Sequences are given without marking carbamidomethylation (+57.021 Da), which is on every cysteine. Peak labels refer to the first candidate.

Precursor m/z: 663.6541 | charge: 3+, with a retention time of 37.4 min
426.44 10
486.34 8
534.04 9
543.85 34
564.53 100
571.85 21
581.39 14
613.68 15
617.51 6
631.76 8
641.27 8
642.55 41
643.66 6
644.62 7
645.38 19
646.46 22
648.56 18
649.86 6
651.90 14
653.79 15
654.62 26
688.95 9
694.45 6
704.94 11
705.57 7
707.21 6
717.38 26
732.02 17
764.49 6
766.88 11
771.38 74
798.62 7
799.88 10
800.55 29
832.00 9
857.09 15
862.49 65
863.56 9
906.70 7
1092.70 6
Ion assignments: y5 = 581.39 | y6 = 694.45 | y8 = 862.49 | y10 = 1092.70 | y13(2+) = 732.02 | y14(2+) = 800.55 | y14(3+) = 534.04 | y15(2+) = 857.09 | y15(3+) = 571.85 | b5 = 642.55 | b9(2+) = 564.53 | b11(2+) = 648.56 | b12(2+) = 704.94 | b5+i = 643.66 | y8+i = 863.56
Proposed peptides:
- FEIHDVRDDPALGTM(ox)TR, 0.99
Chemical formula: C84H133N25O29S | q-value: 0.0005 | Protein match: Mitochondrial RNA binding protein 1 (Tb11.55.0009, Q386Y3) | Protein positions: 32-48 | Taxon: Trypanosoma brucei | Observed mass: 1987.940 Da | Residues whose order the peaks leave open: F1-E2, V6-R7, P10-A11, G13-R17

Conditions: Taxon: Trypanosoma brucei. The digestion used trypsin. Mass spectrometer LTQ Orbitrap, fragmentation CID. Low-resolution MS/MS; allow 0.5 m/z on fragment masses.